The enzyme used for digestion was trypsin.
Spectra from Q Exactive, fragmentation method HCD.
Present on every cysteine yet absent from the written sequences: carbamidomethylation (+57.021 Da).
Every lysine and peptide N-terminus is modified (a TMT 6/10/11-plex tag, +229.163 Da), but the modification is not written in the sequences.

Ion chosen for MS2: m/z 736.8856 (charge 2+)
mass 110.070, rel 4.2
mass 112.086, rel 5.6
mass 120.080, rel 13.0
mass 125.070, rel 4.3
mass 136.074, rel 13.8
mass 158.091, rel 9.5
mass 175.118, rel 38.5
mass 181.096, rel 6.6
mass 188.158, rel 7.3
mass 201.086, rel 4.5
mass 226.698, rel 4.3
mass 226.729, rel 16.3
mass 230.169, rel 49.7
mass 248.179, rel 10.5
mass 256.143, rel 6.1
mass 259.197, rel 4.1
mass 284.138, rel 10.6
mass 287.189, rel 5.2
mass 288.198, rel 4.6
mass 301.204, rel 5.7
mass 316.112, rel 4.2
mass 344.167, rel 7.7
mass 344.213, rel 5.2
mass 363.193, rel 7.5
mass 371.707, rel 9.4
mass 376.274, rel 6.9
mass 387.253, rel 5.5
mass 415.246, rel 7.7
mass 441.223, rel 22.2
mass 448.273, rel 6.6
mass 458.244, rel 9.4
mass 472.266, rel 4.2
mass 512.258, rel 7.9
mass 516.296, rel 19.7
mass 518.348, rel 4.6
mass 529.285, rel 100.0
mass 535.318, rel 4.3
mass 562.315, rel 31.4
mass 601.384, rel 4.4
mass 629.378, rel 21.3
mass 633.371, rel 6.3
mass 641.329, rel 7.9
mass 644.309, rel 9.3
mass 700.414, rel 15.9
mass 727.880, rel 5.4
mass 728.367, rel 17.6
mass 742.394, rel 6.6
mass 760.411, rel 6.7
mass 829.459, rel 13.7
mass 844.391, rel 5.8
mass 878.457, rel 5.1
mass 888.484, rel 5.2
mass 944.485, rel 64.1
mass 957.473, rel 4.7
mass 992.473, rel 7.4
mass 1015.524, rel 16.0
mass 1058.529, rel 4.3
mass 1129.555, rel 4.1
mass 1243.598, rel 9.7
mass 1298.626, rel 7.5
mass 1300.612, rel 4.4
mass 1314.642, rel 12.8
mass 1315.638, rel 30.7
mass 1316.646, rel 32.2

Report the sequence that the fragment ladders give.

The precursor ion at m/z 736.8856 carries charge 2+, so its neutral mass is 1471.757 Da.

Beginning at water plus a proton (19.018), read the y ions from the C-terminus:
y1 175.118: +156.100 = R
y3 458.244: +283.126 = a gap (could be P + W, in either order)
y4 529.285: +71.041 = A
y5 644.309: +115.024 = D
y7 844.391: +200.082 = a gap (could be A + E, in either order)
y8 957.473: +113.082 = L/I
y9 1058.529: +101.056 = T
y10 1129.555: +71.026 = A
Final y -> MH+: 343.21 = maybe N, or G + G, after taking off the terminal +229.16

b ladder from the N-terminus, baseline proton = 1.007:
b1 287.189: +286.182 = G with the terminal +229.16
b2 344.213: +57.024 = G
b3 415.246: +71.033 = A
b4 516.296: +101.050 = T
b5 629.378: +113.082 = L/I
b6 700.414: +71.036 = A
b7 829.459: +129.045 = E
b8 944.485: +115.026 = D
b9 1015.524: +71.039 = A
Mass difference, last b ion to MH+ minus H2O: 439.23 = residues not identified by this step

Partial sequence: GGATLAEDA[283.126]R. L stands for leucine or isoleucine, which have the same mass.

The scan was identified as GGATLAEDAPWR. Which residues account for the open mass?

283.126: PW, 283.132 by calculation
The peptide's calculated mass is 1471.762 Da.

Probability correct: 99%
Matched peaks: 112.086 is imm(R-NH3) | 158.091 is y1-NH3 | 175.118 is y1 | 201.086 is internal-AE | 230.169 is whole tag | 256.143 is internal-PW-CO | 259.197 is a1 | 284.138 is internal-PW | 287.189 is b1 | 316.112 is internal-AED | 344.167 is y2-NH3 | 344.213 is b2 | 387.253 is a3 | 415.246 is b3 | 441.223 is y3-NH3 | 458.244 is y3 | 512.258 is y4-NH3 | 516.296 is b4 | 529.285 is y4 | 601.384 is a5 | 629.378 is b5 | 644.309 is y5 | 700.414 is b6 | 727.880 is prec-H2O++ | 728.367 is prec-NH3++ | 829.459 is b7 | 844.391 is y7 | 944.485 is b8 | 957.473 is y8 | 1015.524 is b9 | 1058.529 is y9 | 1129.555 is y10